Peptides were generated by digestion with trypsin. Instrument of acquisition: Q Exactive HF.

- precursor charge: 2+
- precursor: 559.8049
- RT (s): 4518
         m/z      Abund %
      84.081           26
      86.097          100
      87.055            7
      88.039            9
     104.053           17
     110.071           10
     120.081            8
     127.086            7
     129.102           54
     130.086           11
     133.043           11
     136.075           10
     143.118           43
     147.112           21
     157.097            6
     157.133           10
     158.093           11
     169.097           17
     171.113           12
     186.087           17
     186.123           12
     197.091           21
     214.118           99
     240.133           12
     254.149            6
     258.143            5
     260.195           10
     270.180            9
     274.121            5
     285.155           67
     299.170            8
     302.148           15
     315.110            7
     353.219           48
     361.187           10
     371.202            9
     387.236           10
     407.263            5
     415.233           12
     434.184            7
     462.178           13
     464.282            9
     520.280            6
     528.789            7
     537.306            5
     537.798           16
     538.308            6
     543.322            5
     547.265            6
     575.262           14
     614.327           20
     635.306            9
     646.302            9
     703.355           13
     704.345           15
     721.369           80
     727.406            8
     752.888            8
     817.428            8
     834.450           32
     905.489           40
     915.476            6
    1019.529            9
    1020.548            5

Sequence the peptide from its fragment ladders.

The precursor has m/z 559.8049 and charge 2+, which gives a neutral mass of 1117.595 Da.

For the y series, read from the C-terminus and start from water plus a proton (19.018):
y1 147.112: +128.094 = K
y2 260.195: +113.083 = L/I
y3 407.263: +147.068 = F
y4 464.282: +57.019 = G
y6 721.369: +257.087 = a gap (could be C(+57.02) + P, or E + Q, in either order)
y7 834.450: +113.081 = L/I
y8 905.489: +71.039 = A
y9 1019.529: +114.040 = N
The last y ion falls 99.07 short of MH+, which corresponds to V

The b ions, taken from the N-terminus, build up from a proton (1.007):
b2 214.118: +213.111 = a gap (could be G + R, or N + V, in either order)
b3 285.155: +71.037 = A

Combined: VNAL<gap 257.087>GFLK. These steps give only the mass of each gap. L stands for leucine or isoleucine, which have the same mass.

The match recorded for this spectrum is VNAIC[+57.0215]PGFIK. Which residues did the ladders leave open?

257.087 = C[+57.0215]P (calculated 257.083)
Whole peptide: calculated 1117.595 Da, measured 1117.595.

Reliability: very strong, 99%
Ion assignments: 147.112 -> y1 +K, 260.195 -> y2 +I, 407.263 -> y3 +F, 464.282 -> y4 +G, 721.369 -> y6 +C[+57.0215]P, 361.187 -> y6++, 834.450 -> y7 +I, 905.489 -> y8 +A, 1019.529 -> y9 +N, 214.118 -> b2 +VN, 285.155 -> b3 +A, 129.102 -> y1-H2O, 130.086 -> y1-NH3, 704.345 -> y6-NH3, 817.428 -> y7-NH3, 197.091 -> b2-NH3, 186.123 -> a2, 158.093 -> int(NA-CO), 186.087 -> int(NA), 274.121 -> int(IC[+57.0215]), 299.170 -> int(NAI), 302.148 -> int(PGF), 315.110 -> int(C[+57.0215]PG), 415.233 -> int(PGFI), 462.178 -> int(C[+57.0215]PGF), 84.081 -> Imm-K-NH3, 86.097 -> Imm-L/I, 87.055 -> Imm-N, 120.081 -> Imm-F, 133.043 -> Imm-C(cam)
Likely co-fragmented peptide: GISGLKEMMLGSVSHK (3+), giving 171.113 -> b2, 258.143 -> b3, 371.202 -> y3, 614.327 -> y6, 727.406 -> y7